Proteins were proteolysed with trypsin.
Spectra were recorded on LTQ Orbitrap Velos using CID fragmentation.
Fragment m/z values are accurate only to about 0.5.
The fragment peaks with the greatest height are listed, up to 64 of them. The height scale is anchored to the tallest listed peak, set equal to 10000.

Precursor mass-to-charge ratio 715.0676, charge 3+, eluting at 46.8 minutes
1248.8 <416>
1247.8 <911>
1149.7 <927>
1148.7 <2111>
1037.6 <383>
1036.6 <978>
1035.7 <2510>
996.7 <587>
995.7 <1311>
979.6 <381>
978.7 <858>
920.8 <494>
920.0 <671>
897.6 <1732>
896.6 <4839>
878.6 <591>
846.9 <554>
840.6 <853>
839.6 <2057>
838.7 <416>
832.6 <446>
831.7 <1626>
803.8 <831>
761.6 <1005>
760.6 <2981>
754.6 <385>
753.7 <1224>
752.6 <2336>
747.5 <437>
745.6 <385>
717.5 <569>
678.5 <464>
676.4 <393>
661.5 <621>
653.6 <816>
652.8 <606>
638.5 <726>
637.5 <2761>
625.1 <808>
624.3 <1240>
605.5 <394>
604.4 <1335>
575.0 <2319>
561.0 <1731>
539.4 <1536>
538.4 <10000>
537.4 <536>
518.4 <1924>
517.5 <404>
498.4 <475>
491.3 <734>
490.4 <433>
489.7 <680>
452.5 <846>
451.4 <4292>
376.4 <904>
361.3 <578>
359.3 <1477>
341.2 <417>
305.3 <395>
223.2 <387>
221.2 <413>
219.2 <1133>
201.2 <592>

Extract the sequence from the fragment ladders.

Since the precursor at m/z 715.0676 has charge 3+, its neutral mass is 2142.181 Da.

y fragments, read from the C-terminus, starting with one water and one proton (19.018):
y1 451.4: +432.4 = K(+304.21)
y2 538.4: +87.0 = S
y3 637.5: +99.1 = V
y4 752.6: +115.1 = D
y5 839.6: +87.0 = S
y6 896.6: +57.0 = G
y7 995.7: +99.1 = V
Last y ion to MH+: 1147.5 = an unread stretch

The b series goes from the N-terminus, and its starting value is a proton (1.007):
b1 376.4: +375.4 = A with the terminal +304.21
b2 491.3: +114.9 = D
b3 604.4: +113.1 = L/I
b4 661.5: +57.1 = G
b5 760.6: +99.1 = V
b6 831.7: +71.1 = A
b7 978.7: +147.0 = a gap consistent with F, or M(+15.99)
b8 1035.7: +57.0 = G
b9 1148.7: +113.0 = L/I
b10 1247.8: +99.1 = V

What the steps support is (itraq8)-ADLGVA[147.0]GLVGSDVSK(itraq8); they leave the rest open. L = Leu or Ile.

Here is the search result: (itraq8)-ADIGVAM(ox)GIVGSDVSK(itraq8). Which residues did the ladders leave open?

M(ox) accounts for the 147.0 gap (calc. 147.035).
Calculated mass 2142.182 Da; observed 2142.181 Da.

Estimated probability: 99%
Assigned peaks:
- 451.4: y1
- 538.4: y2
- 637.5: y3
- 752.6: y4
- 839.6: y5
- 896.6: y6
- 995.7: y7
- 498.4: y7++
- 376.4: b1
- 491.3: b2
- 604.4: b3
- 661.5: b4
- 760.6: b5
- 831.7: b6
- 978.7: b7
- 1035.7: b8
- 518.4: b8++
- 1148.7: b9
- 1247.8: b10
- 803.8: b14++
- 878.6: y6-H2O
- 452.5: y1 isotope
- 539.4: y2 isotope
- 605.5: b3 isotope
- 638.5: y3 isotope
- 753.7: y4 isotope
- 761.6: b5 isotope
- 832.6: b6 isotope
- 840.6: y5 isotope
- 897.6: y6 isotope
- 979.6: b7 isotope
- 996.7: y7 isotope
- 1036.6: b8 isotope
- 1149.7: b9 isotope
- 1248.8: b10 isotope